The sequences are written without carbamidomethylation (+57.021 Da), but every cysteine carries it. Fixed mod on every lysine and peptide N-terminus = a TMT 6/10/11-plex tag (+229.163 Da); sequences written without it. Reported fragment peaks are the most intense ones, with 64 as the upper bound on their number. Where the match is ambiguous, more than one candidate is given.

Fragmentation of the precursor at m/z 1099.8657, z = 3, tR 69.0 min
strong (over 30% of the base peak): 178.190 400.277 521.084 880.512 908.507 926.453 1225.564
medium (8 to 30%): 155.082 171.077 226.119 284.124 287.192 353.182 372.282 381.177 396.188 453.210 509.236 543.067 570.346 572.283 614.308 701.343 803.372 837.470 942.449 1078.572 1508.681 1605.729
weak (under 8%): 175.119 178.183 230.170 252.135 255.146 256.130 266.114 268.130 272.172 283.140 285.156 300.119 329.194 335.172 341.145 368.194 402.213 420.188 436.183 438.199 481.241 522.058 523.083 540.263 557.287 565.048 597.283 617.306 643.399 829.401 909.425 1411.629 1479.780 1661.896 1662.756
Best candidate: GLP(+15.99)GPP(+15.99)GAP(+15.99)GPQGFQGPPGEP(+15.99)GEPGASGPMGPR
Certainty: 0.70
Precursor neutral mass: 3296.575 Da
Fragment matches: 1225.564 (y13) | 908.507 (b8) | 926.453 (y10) | 400.277 (b2) | 880.512 (a8) | 570.346 (b4) | 381.177 (internal P(+15.99)GPP(+15.99)) | 837.470 (b7) | 372.282 (a2) | 396.188 (internal P(+15.99)GPQ) | 287.192 (b1) | 284.124 (internal PGE) | 1078.572 (b10) | 155.082 (internal GP) | 1508.681 (y16) | 803.372 (y17^2) | 171.077 (internal P(+15.99)G) | 614.308 (y6) | 509.236 (internal P(+15.99)GPP(+15.99)GA) | 1605.729 (y17) | 701.343 (y7) | 226.119 (internal PQ) | 453.210 (internal P(+15.99)GPQG) | 230.170 (whole tag) | 438.199 (internal P(+15.99)GPP(+15.99)G) | 1662.756 (y18) | 283.140 (internal GPQ) | 329.194 (y3) | 300.119 (internal GEP(+15.99)) | 175.119 (y1) | 597.283 (y6-NH3) | 252.135 (internal GPP) | 557.287 (y5) | 909.425 (y10-NH3) | 1411.629 (y15) | 255.146 (y2-NH3) | 266.114 (internal PGE-H2O) | 540.263 (y5-NH3) | 268.130 (internal P(+15.99)GP) | 829.401 (y9) | 341.145 (internal GEPG) | 272.172 (y2)

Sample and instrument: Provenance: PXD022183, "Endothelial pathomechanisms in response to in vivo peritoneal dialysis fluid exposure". Sample source (organism): Homo sapiens. The protease here was trypsin. Instrument used: Q Exactive. Fragmentation used: HCD.